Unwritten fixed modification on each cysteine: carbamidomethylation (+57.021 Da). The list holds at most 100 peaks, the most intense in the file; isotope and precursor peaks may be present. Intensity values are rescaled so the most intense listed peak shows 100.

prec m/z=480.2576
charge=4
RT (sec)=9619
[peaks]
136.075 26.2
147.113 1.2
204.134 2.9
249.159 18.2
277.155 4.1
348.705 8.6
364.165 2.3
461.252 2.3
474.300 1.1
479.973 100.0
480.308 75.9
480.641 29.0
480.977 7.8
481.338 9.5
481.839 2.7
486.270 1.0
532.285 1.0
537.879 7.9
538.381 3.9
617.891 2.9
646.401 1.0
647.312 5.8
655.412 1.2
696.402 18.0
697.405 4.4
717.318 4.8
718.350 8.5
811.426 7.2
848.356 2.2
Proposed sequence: KANFADAIYLDPLTHTK - confident, 99%
Chemical formula: C88H136N22O26; Theoretical neutral mass: 1916.9996 Da; Cleavages seen: 8 of 16; From protein: Branched-chain-amino-acid aminotransferase (ilvE, Q88H54); Protein's organism: Pseudomonas putida; Stretches of unproven order: K1-F4, I8-L10, P12-L13, T14-T16
Assignments: 147.11 (y(1)), 486.27 (y(4)), 696.40 (y(6)), 348.71 (y(6) 2+), 811.43 (y(7)), 461.25 (b(4)), 532.29 (b(5)), 647.31 (b(6)), 718.35 (b(7)), 249.16 (int(IY-CO)), 277.16 (int(IY)), 136.08 (imm(Y)), 697.41 (y(6) isotope)

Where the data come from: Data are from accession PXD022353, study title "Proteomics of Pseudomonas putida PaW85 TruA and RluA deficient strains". The sample under study is from Pseudomonas putida KT2440. Sample conditions: strain: PaW85 (KT2440 isogenic); material: whole cells; genotype: rluA deletion; medium: M9 glucose + casamino acids; time: mid-log phase. The enzyme used for digestion was trypsin. MS used: LTQ Orbitrap XL.